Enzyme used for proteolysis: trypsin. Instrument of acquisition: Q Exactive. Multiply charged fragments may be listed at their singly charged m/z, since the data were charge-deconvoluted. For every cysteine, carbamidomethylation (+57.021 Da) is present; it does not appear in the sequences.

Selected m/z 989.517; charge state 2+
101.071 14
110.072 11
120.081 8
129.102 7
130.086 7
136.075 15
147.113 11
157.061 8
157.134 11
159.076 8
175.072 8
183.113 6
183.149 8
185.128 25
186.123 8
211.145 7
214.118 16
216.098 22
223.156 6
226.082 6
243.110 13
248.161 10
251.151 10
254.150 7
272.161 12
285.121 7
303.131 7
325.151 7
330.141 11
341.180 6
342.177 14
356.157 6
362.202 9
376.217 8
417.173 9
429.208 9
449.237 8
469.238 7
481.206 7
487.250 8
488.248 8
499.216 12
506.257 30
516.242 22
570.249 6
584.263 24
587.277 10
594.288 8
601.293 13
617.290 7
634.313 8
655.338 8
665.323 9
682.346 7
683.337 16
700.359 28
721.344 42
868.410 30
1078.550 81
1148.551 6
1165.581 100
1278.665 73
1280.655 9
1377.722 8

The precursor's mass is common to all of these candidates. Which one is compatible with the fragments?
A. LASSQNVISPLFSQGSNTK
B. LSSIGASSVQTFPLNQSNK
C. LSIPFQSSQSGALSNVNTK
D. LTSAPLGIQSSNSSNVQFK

A, sequence LASSQNVISPLFSQGSNTK. Matched b and y ions: 17 for A, 1 for B, 3 for C and 1 for D.

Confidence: secure, 99%
Interpreted peaks:
101.07 immonium Q
120.08 immonium F
129.10 y1-H2O+
130.09 y1-NH3+
147.11 y1+
157.06 int(SS-H2O)
157.13 a2+
159.08 int(AS)
175.07 int(SS)
183.15 int(PL-CO)
185.13 b2+
186.12 int(NV-CO)
211.15 int(PL)
214.12 int(NV)
216.10 int(SQ)
243.11 int(QN)
248.16 y2+
254.15 b3-H2O+
272.16 b3+
285.12 int(SSQ-H2O)
303.13 int(SSQ)
330.14 int(SQN)
341.18 b4-H2O+
342.18 int(QNV)
362.20 y3+
417.17 int(SSQN)
429.21 int(SQNV)
449.24 y4+
469.24 b5-H2O+
487.25 b5+
488.25 y5-H2O+
506.26 y5+
584.26 b6-NH3+
601.29 b6+
617.29 y6-NH3+
634.31 y6+
682.35 b7-H2O+
683.34 b7-NH3+
700.36 b7+
721.34 y7+
868.41 y8+
1078.55 y10+
1148.55 y11-NH3+
1165.58 y11+
1278.67 y12+
1377.72 y13+